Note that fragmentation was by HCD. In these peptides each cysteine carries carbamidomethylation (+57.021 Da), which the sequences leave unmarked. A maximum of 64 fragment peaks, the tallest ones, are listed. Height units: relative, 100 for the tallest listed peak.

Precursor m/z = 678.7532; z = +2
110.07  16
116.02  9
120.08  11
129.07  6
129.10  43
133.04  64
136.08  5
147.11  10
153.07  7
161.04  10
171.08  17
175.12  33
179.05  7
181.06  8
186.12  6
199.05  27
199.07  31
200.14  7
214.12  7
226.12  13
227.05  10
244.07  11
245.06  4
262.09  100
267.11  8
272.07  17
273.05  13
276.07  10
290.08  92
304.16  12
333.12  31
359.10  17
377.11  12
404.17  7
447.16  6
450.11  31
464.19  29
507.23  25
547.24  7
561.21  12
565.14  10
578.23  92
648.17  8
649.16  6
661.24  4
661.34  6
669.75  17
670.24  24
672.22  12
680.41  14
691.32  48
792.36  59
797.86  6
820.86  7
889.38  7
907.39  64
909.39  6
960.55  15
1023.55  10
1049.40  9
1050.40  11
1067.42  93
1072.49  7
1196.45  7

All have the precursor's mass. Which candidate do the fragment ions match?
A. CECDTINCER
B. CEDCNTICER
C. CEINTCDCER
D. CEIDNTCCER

Candidate A, CECDTINCER. For the b and y ions, the match counts are 11 for A, 8 for B, 6 for C and 6 for D.

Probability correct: 99%
Ions assigned:
133.04,a1
175.12,y1
262.09,a2
272.07,b2-H2O
276.07,CD internal
290.08,b2
304.16,y2
359.10,CDT-H2O internal
377.11,CDT internal
447.16,y3-NH3
450.11,b3
464.19,y3
561.21,y4-NH3
565.14,b4
578.23,y4
648.17,b5-H2O
669.75,precursor-H2O++
670.24,precursor-NH3++
691.32,y5
792.36,y6
889.38,y7-H2O
907.39,y7
1050.40,y8-NH3
1067.42,y8